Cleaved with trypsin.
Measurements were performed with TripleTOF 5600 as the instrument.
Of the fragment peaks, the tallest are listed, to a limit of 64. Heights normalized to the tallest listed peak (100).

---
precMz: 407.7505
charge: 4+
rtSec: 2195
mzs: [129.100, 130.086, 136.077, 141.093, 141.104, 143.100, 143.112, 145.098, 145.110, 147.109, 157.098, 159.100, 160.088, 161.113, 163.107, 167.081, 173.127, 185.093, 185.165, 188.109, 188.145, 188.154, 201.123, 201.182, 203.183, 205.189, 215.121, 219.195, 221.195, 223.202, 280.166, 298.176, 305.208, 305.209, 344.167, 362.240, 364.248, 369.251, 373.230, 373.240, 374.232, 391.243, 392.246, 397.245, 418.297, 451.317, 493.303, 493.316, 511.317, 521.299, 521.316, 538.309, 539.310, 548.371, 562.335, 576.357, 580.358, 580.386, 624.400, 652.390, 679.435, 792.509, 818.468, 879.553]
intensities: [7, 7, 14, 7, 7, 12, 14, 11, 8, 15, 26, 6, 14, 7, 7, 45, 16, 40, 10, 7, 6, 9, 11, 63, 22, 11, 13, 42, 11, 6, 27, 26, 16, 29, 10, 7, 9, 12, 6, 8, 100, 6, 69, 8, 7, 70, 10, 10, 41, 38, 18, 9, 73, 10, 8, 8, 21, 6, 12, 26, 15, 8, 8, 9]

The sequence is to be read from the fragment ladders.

The uncharged mass of the precursor at m/z 407.7505 (4+) is 1626.973 Da.

y ions in order from the C-terminus, measured from water plus a proton (19.018):
y1 451.317: +432.299 = K(+304.21)
y2 580.358: +129.041 = E
y3 679.435: +99.077 = V
y4 792.509: +113.074 = L/I
y5 879.553: +87.044 = S
From: last y ion; to: whole peptide (MH+); difference: 748.43 = a gap, not read here

Reading the b ions from the N-terminus, with a proton (1.007) as the start:
b1 392.246: +391.239 = S with the terminal +304.21
b2 539.310: +147.064 = F
b3 652.390: +113.080 = L/I

Between the cleavages of b 652.390 and y 879.553, by the precursor mass: 97.04 = P

The peptide in the match is [iTRAQ8plex]-SFIPSLVEK[iTRAQ8plex], at 1626.981 Da by calculation. The steps do not tell L from I, so the letters chosen there are not shown by the ladders.

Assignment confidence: almost certain, 99%
Fragment ions:
451.317  y1
580.358  y2
679.435  y3
792.509  y4
879.553  y5
392.246  b1
539.310  b2
652.390  b3
521.299  b2-H2O
818.468  b5-H2O
364.248  a1
511.317  a2
624.400  a3
280.166  internal-IPS-H2O
298.176  internal-IPS
397.245  internal-PSLV
305.209  intact tag